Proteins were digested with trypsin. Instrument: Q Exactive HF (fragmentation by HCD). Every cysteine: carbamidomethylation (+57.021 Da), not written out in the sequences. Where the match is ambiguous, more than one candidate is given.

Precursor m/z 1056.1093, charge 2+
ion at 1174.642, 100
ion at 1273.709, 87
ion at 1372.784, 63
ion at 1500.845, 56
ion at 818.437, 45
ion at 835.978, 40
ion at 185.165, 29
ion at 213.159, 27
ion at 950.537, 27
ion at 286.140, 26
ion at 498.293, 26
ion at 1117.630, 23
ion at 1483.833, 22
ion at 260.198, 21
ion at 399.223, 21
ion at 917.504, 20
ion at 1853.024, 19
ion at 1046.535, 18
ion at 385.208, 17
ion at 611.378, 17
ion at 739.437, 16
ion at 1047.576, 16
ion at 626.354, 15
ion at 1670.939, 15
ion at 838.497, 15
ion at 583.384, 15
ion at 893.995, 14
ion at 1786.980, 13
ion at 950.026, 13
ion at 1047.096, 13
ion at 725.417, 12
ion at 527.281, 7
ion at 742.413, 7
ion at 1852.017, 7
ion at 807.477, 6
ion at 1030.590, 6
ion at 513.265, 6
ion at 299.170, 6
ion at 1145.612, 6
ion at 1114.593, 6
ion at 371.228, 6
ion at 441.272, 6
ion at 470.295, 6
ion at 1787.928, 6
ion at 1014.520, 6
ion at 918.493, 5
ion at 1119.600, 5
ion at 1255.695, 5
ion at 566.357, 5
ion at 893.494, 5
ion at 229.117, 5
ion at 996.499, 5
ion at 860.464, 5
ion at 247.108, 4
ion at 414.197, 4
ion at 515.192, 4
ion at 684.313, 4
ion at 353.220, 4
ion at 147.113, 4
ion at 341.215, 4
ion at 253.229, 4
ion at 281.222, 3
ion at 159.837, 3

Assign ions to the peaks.
1174.642 y11; 1273.709 y12; 1372.784 y13; 1500.845 y14; 818.437 y7; 835.978 y16^2+; 185.165 a2; 213.159 b2; 286.140 internal LDG; 498.293 b5; 1117.630 y10; 1483.833 y14-NH3; 260.198 y2; 399.223 internal LDGI; 917.504 y8; 385.208 internal VLDG; 611.378 b6; 739.437 b7; 1670.939 y16; 838.497 b8; 583.384 a6; 950.026 y18^2+; 1047.096 precursor-H2O^2+; 742.413 y14-NH3^2+; 1852.017 b18; 1030.590 y9; 299.170 internal GIQ; 371.228 internal LVGT; 441.272 b4; 470.295 a5; 1255.695 y12-H2O; 893.494 y17^2+; 229.117 internal LD; 414.197 internal DGIQ; 147.113 y1

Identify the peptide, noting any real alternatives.
LVLDGIQVVGSLVGTREDLK - confident

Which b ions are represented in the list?
b2, b4, b5, b6, b7, b8 and b18.

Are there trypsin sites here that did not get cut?
1, on the C-terminal side of R16.

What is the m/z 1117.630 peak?
Assignment for m/z 1117.630: y10, i.e. the last 10 residues (SLVGTREDLK), charge 1+.